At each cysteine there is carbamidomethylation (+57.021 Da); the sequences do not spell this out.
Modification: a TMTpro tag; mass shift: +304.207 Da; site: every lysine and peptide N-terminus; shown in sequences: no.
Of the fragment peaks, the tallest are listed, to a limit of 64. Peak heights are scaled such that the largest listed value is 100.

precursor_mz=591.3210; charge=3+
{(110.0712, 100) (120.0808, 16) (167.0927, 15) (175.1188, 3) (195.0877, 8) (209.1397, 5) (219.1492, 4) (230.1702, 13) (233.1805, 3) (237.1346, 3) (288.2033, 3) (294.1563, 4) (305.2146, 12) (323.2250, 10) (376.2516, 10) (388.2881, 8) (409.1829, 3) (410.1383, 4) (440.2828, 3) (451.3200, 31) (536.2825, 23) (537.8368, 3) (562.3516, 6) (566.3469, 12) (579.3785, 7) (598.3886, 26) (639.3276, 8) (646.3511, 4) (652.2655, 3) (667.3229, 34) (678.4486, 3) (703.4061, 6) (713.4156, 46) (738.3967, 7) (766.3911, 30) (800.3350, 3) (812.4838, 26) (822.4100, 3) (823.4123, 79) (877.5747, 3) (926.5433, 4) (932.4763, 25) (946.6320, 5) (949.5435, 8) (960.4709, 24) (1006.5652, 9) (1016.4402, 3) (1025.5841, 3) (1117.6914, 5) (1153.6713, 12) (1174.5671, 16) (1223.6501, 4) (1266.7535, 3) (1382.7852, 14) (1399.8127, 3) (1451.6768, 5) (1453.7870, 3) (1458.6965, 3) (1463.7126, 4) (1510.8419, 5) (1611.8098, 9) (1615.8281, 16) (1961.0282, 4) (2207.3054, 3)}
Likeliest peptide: ACMVGHVDFK (prob. 0.99)
Formula: C66[13C]14H128N16[15N]4O20S2
Precursor mass error: +0.3 ppm
Cleavages seen: 9 of 9
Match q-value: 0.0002
Species: Rattus norvegicus
Order taken from the database: none
Annotated peaks:
110.07,imm(H)
823.41,b5
713.42,y3
667.32,b3
451.32,y1
766.39,b4
812.48,y4
598.39,y2
932.48,a6
960.47,b6
536.28,b2
120.08,imm(F)
1174.57,b8
167.09,internal-GH-CO
305.21,cleaved tag
376.25,b1
1006.57,y6
949.54,y5
639.33,a3
195.09,internal-GH
738.40,a4
209.14,internal-HV-CO
294.16,internal-VGH
409.18,internal-GHVD
237.13,internal-HV

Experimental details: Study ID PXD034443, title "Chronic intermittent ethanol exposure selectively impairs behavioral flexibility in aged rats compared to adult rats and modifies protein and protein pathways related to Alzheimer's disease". The origin of the sample is Rattus norvegicus. Recorded for this sample: material: hippocampus; time: young adult (8 weeks old at start); tmt mix: ethanol gavage and water gavage rats; fraction: 8. Cleaved with trypsin. Recorded on Q Exactive HF.